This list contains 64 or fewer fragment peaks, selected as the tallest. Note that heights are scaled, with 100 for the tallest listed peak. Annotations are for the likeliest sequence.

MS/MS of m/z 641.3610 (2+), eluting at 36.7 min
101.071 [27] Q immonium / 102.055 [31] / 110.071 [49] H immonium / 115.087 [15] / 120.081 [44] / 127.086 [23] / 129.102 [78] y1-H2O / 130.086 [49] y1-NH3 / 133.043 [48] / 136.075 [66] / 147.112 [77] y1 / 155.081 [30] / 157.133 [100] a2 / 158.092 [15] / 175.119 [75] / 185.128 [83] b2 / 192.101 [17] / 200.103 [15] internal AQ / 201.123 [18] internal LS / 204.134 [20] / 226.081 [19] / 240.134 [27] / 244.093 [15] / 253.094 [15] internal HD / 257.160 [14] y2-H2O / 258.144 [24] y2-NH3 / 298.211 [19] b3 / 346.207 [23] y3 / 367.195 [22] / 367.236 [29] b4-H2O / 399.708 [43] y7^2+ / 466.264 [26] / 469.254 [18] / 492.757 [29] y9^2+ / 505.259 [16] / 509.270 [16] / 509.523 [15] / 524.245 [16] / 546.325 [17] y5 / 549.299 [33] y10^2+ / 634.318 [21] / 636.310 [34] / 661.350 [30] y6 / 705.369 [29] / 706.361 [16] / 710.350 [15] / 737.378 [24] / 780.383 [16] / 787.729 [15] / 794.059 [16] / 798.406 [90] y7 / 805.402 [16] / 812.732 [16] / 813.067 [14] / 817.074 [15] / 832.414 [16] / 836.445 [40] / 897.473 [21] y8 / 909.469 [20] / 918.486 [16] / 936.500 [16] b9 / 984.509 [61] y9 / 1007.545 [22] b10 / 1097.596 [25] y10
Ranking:
1. ALLSVHDTVAQK (99%)
Precursor mass error: -1.1 ppm
Share of listed intensity explained: 52%
Protein's organism: Homo sapiens
Measured neutral mass: 1280.707 Da
Order not shown by the fragments: A1-L2, T8-V9

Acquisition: Derived from Homo sapiens. Conditions of this sample: material: tumor tissue; clinical group: papillary craniopharyngioma. Proteolytic enzyme: trypsin. The mass spectrometer used was Q Exactive Plus, with HCD as the fragmentation method.